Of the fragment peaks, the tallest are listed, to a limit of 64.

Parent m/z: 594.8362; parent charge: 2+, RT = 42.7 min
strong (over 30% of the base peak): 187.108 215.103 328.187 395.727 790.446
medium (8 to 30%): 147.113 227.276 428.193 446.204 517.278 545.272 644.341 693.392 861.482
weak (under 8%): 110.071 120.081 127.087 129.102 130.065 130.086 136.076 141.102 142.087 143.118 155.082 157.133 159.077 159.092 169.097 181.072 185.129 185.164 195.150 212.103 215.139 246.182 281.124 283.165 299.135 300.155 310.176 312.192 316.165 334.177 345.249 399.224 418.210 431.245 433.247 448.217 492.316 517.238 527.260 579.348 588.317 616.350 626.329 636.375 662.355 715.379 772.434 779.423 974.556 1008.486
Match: DVLAPGGSFVVK
Chance of being right: 0.99
Modifications: none
Theoretical neutral mass: 1187.6550 Da
Matched intensity: 80%
Backbone bonds with an ion: 10 of 11
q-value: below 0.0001
Precursor neutral mass: 1187.658 Da
Order taken from the database: D1-V2
Fragment matches:
120.08 → Imm-F
127.09 → internal PG-CO
129.10 → y1-H2O
130.09 → y1-NH3
141.10 → internal AP-CO
147.11 → y1
155.08 → internal PG
157.13 → internal LA-CO
169.10 → internal AP
185.13 → internal LA
187.11 → a2
212.10 → internal PGG
215.10 → b2
246.18 → y2
299.14 → internal PGGS
310.18 → b3-H2O
316.17 → internal SFV-H2O
328.19 → b3
334.18 → internal SFV
345.25 → y3
395.73 → y8²⁺
399.22 → b4
431.25 → y9²⁺
433.25 → internal SFVV
446.20 → internal PGGSF
492.32 → y4
545.27 → internal PGGSFV
579.35 → y5
636.38 → y6
693.39 → y7
772.43 → y8-H2O
790.45 → y8
861.48 → y9

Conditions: Peptides were produced with trypsin as the protease. The technique used to fragment the peptides was HCD.